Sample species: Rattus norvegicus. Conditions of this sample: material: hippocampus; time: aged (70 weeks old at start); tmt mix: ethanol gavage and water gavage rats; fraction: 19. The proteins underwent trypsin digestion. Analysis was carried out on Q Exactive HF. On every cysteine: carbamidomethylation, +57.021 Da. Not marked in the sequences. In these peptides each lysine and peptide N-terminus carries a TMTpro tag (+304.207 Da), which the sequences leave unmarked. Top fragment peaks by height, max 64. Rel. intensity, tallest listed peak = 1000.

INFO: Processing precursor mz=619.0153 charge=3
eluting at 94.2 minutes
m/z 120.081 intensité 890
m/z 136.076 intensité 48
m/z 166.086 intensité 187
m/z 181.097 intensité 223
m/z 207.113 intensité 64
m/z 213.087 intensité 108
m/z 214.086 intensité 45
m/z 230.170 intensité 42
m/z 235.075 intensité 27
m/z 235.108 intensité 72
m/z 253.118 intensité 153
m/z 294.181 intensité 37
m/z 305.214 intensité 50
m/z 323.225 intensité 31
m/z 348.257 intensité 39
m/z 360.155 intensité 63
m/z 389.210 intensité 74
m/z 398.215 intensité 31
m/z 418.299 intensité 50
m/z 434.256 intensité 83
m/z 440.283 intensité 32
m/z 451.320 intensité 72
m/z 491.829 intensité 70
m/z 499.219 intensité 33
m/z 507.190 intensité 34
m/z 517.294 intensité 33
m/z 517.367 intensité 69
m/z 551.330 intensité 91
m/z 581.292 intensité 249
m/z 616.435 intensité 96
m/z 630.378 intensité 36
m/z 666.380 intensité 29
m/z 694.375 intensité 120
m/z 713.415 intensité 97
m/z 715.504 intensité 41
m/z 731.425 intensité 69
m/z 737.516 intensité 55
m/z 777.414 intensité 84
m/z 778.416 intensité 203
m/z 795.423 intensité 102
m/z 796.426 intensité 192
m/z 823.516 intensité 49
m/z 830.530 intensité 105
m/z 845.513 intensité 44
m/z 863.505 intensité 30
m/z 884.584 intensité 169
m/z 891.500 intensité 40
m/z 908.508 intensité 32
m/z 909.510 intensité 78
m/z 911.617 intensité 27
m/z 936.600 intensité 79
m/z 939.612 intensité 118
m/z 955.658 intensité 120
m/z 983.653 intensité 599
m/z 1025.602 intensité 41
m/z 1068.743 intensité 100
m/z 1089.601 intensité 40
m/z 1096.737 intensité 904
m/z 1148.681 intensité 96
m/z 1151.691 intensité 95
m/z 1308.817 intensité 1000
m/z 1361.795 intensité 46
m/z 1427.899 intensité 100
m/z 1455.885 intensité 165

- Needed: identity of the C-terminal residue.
  Phenylalanine, written F.

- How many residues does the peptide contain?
  The peptide is 10 residues long.

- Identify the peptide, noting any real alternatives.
  KFVIPDFM[+15.9949]SF
How sure: 99%

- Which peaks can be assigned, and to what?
  120.081: F immonium, 166.086: y1, 213.087: int(PD), 235.075: int(M[+15.9949]S), 235.108: y2-H2O, 253.118: y2, 305.214: cleaved tag, 360.155: int(PDF), 507.190: int(PDFM[+15.9949]), 737.516: b1, 884.584: b2, 955.658: a3, 983.653: b3, 1068.743: a4, 1096.737: b4, 1308.817: b6, 1427.899: a7, 1455.885: b7

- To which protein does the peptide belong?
  Glutaminase kidney isoform, mitochondrial (Gls, P13264), residues 223 to 232.

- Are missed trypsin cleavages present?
  The chain stayed uncut after K1, which makes 1.